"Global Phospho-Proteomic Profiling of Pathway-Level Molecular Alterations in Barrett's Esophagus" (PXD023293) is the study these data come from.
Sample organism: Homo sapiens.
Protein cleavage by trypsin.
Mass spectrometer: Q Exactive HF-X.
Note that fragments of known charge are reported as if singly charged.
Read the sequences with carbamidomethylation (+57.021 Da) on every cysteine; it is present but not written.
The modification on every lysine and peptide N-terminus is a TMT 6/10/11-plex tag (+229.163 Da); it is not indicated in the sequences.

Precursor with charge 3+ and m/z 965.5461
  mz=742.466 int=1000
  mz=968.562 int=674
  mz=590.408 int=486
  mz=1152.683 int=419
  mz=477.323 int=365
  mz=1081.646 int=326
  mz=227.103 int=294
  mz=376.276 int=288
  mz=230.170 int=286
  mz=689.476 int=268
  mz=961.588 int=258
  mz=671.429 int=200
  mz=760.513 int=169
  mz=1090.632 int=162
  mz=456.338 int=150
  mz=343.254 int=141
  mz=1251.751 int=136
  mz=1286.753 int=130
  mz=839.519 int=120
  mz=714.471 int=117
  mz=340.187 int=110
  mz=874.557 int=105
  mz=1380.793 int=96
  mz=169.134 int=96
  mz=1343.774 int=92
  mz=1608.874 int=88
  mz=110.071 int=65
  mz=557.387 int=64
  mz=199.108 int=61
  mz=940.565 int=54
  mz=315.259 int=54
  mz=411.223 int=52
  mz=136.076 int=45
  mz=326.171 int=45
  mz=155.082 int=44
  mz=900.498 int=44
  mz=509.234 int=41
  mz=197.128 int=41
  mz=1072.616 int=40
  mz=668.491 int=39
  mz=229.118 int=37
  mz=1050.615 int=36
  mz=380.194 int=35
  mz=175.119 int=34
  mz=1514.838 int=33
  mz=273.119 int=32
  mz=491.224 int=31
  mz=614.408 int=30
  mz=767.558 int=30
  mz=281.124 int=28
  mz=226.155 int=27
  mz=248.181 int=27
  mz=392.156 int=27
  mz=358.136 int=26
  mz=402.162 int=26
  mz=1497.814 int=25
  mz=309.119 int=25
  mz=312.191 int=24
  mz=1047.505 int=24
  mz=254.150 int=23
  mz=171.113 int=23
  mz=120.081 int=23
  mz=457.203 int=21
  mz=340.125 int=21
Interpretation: IITGGAPELAVEGNGPVESNAVLTK
Confidence in the match: 99%
Modifications: only the fixed ones | Chemical formula: C122[13C]8H218N30[15N]2O41 | Mass error: -0.1 ppm | Intensity explained: 92% | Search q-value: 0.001 | Protein match: Cleavage stimulation factor subunit 3 (CSTF3, Q12996) | Location: 658-682 | Measured neutral mass: 2893.616 Da
Peak identities: 155.082 (internal GP), 169.134 (internal PV-28), 171.113 (internal AV), 197.128 (internal PV), 199.108 (internal PE-28), 227.103 (internal PE), 229.118 (internal VE), 230.170 (cleaved tag), 254.150 (internal GPV), 273.119 (internal SNA), 315.259 (a1), 326.171 (internal PVE), 340.187 (internal PEL), 343.254 (b1), 358.136 (internal EGNG), 376.276 (y1), 402.162 (internal ESNA), 411.223 (internal APEL), 456.338 (b2), 477.323 (y2), 557.387 (b3), 590.408 (y3), 614.408 (b4), 671.429 (b5), 689.476 (y4), 714.471 (a6), 742.466 (b6), 760.513 (y5), 839.519 (b7), 874.557 (y6), 940.565 (a8), 961.588 (y7), 968.562 (b8), 1072.616 (y8-18), 1081.646 (b9), 1090.632 (y8), 1152.683 (b10), 1251.751 (b11), 1286.753 (y10), 1343.774 (y11), 1380.793 (b12), 1497.814 (y13-17), 1514.838 (y13), 1608.874 (b15)